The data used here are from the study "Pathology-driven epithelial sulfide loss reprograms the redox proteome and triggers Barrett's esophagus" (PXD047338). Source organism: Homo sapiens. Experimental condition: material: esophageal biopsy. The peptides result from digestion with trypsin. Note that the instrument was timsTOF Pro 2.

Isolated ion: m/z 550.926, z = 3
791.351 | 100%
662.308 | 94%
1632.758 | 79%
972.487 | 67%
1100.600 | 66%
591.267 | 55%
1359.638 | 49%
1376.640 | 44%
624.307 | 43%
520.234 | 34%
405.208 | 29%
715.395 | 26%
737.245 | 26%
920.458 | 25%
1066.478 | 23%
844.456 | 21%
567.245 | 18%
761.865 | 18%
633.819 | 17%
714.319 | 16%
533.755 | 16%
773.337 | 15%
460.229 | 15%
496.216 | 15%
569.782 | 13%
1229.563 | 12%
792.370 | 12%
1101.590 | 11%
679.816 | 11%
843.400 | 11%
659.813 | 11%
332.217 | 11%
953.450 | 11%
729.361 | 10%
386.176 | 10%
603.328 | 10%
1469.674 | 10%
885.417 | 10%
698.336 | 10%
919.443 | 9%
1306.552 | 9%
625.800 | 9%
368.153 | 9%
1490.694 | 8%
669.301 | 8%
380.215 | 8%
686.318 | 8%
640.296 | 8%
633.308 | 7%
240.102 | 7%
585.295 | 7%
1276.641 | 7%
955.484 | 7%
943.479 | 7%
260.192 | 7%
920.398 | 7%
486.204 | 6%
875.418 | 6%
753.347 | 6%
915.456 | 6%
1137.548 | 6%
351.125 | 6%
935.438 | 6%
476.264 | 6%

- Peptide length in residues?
  Peptide length = 14 residues.

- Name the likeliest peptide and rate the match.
  QEQQAFKEAADTER
Estimated confidence: 99%

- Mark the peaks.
  b3-H2O = 368.153, y3 = 405.208, y8²⁺ = 460.229, b4-H2O = 496.216, y4 = 520.234, y9²⁺ = 533.755, b5-H2O = 567.245, y5 = 591.267, y11-H2O²⁺ = 624.307, y11²⁺ = 633.308, y6 = 662.308, b6-H2O = 714.319, y13-NH3²⁺ = 753.347, y13²⁺ = 761.865, y7-H2O = 773.337, y7 = 791.351, b7-NH3 = 843.400, y8 = 919.443, y10 = 1137.548, y12-NH3 = 1376.640

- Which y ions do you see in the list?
  y3, y4, y5, y6, y7, y8, y9, y10, y11 and y13.

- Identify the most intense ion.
  The peak at m/z 791.351 is the ion y7, which here means the last 7 residues (EAADTER), charge 1+.

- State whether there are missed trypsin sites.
  1: after K7.